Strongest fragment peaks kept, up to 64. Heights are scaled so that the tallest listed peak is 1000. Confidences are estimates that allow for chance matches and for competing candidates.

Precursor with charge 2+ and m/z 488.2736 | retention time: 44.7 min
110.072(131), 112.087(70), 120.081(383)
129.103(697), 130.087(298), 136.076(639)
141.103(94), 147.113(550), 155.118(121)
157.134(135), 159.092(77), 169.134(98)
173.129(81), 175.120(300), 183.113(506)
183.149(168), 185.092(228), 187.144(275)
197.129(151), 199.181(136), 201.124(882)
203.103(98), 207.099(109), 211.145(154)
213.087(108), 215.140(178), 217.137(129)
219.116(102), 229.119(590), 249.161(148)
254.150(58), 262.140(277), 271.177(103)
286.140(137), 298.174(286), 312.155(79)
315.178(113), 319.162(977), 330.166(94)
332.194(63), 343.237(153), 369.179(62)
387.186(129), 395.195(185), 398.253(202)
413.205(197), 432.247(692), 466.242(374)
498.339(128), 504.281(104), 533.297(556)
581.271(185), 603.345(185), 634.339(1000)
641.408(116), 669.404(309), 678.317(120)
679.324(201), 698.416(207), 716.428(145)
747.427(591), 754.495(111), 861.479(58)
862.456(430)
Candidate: LDITTLGDK (prob. 99%)
Formula: C42H74N10O16; Monoisotopic mass: 974.5284 Da; Backbone bonds with an ion: 8 of 8; Neutral mass: 974.533 Da; Order taken from the database: none
Peak assignments: 129.103 (y1-H2O), 130.087 (y1-NH3), 147.113 (y1), 185.092 (int TT-H2O), 187.144 (int IT-CO), 197.129 (int IT-H2O), 201.124 (a2), 203.103 (int TT), 215.140 (int IT), 229.119 (b2), 262.140 (y2), 286.140 (int LGD), 312.155 (int DIT-H2O), 319.162 (y3), 330.166 (int DIT), 387.186 (int TLGD), 432.247 (y4), 533.297 (y5), 634.339 (y6), 747.427 (y7), 862.456 (y8)

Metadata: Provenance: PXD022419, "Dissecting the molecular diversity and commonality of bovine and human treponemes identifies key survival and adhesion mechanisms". Protease for the digest: trypsin. Instrument: Q Exactive.